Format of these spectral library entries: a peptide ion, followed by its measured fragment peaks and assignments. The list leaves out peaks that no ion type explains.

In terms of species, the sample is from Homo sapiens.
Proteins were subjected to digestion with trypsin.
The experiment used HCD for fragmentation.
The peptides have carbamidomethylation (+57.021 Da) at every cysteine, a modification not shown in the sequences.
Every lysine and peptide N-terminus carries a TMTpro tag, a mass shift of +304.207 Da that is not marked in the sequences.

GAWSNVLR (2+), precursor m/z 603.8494
112.087	7	immonium R-17
158.092	16	y1-17
159.091	15	immonium W
175.119	100	y1
271.176	15	y2-17
288.203	10	y2
301.150	6	int(SNV)
305.215	8	whole tag
362.237	8	b1
387.272	6	y3
433.274	22	b2
484.287	13	y4-17
501.314	7	y4
588.345	9	y5
591.358	6	a3
619.352	21	b3
688.373	14	b4-18
706.384	22	b4
774.422	10	y6
792.437	7	a5
802.413	6	b5-18
820.426	66	b5
845.457	7	y7
891.504	8	a6
919.495	24	b6
Confidence: firm